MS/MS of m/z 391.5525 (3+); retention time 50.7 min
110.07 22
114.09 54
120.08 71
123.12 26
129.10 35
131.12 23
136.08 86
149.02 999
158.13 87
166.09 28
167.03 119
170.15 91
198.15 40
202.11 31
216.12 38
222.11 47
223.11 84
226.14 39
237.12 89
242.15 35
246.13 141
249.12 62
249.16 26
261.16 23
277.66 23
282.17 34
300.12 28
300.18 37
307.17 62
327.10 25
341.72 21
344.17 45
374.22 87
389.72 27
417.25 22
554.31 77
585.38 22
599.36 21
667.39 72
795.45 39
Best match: TYLQIHERI
Reliability: near certain
Not ruled out: nothing close
Mods: none; Elemental formula: C53H85N15O15; Theoretical neutral mass: 1171.6350 Da; Error: +0.6 ppm; Matched intensity: 17%; Backbone bonds with an ion: 4 of 8; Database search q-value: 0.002; From protein: Zinc finger protein 441 (ZNF441, Q8N8Z8); Position in protein: 432-440; Observed mass: 1171.636 Da
Fragment assignments:
y3	417.25
y4	554.31
y4^2	277.66
y5	667.39
y6	795.45
y1-18	114.09
y6-17^2	389.72
a2	237.12
immonium H	110.07
immonium Y	136.08

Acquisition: The material is from Homo sapiens. Sample details: extract: HLA-I bound peptides (immunoprecipitation). No protease step here; the peptides were measured undigested. Mass spectrometer Orbitrap Fusion Lumos, fragmentation HCD.